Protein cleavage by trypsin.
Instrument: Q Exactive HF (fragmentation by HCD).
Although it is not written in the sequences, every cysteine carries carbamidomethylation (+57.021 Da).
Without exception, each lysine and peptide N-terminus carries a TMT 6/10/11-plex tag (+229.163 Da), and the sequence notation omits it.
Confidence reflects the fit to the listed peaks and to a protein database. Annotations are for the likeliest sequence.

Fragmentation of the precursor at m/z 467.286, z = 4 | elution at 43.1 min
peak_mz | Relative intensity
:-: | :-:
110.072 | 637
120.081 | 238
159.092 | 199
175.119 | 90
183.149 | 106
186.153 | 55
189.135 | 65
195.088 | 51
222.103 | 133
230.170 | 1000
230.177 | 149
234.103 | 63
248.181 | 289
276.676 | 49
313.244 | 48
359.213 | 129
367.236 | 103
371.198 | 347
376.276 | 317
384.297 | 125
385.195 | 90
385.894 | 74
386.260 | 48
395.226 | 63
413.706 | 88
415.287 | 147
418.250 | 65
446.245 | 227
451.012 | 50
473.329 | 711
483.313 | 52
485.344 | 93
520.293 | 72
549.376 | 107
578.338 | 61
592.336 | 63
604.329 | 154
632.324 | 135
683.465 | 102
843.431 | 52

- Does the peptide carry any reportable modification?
  No, there is none to report.

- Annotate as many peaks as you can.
    376.276 y1 +K
  473.329 y2 +P
  683.465 y4 +PL
  549.376 y6^2 +GK
  359.213 b1 +E
  446.245 b2 +S
  632.324 b3 +W
  385.195 b4^2 +H
  413.706 b5^2 +G
  592.336 b6^2 +K
  395.226 b6^3
  418.250 a2
  604.329 a3
  195.088 internal-HG
  415.287 internal-GK
  110.072 Imm-H
  159.092 Imm-W
  230.170 intact tag

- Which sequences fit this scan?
  ESWHGKPLPK (prob. 0.99)

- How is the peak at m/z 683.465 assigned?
  The peak at m/z 683.465 is y4: the last 4 residues (PLPK), charge 1+.